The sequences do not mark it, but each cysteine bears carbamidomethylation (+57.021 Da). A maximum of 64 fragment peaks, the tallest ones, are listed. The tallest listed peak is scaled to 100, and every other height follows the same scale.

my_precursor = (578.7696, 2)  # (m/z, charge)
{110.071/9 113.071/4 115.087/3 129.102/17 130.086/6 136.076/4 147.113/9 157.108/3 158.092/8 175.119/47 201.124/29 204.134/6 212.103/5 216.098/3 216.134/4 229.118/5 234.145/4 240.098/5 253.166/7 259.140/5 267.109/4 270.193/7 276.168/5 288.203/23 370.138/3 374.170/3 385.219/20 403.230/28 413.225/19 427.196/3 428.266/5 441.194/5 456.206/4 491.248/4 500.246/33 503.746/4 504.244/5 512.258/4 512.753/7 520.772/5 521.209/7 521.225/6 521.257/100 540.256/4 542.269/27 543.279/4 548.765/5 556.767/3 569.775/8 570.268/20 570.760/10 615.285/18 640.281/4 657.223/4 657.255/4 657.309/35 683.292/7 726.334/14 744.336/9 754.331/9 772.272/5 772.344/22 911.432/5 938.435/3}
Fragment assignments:
y8 2+	521.26
y1	175.12
b4	500.25
a2	201.12
y4	542.27
b3	385.22
y3	413.23
Imm-H	110.07
y1-NH3	158.09
int(LR)	270.19
y2	276.17
b2	229.12
y2-NH3	259.14
b7 2+	441.19
y7-NH3 2+	456.21
int(EH)	267.11
y1-H2O	157.11
Candidate: DLRN(+0.98)DEHTR [confident, 99%]
Modifications: deamidation on N4
Elemental formula: C45H73N17O19
Calculated mass: 1155.5269 Da
Precursor error: -1.9 ppm
Protein: Transforming protein RhoA (RHOA, P61586)
Residues: 120-128
Protein's organism: Homo sapiens
Neutral mass: 1155.525 Da
Order not shown by the fragments: none

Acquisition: Sample organism: Homo sapiens. Experimental condition: clinical group: histologically normal; time: adult; material: lung; extract: SDS-PAGE gel protein fractionation; method: gel fractionation, LTQ Orbitrap Elite; fraction: 19. Proteolysis was carried out with trypsin. Precursor fragmentation: HCD.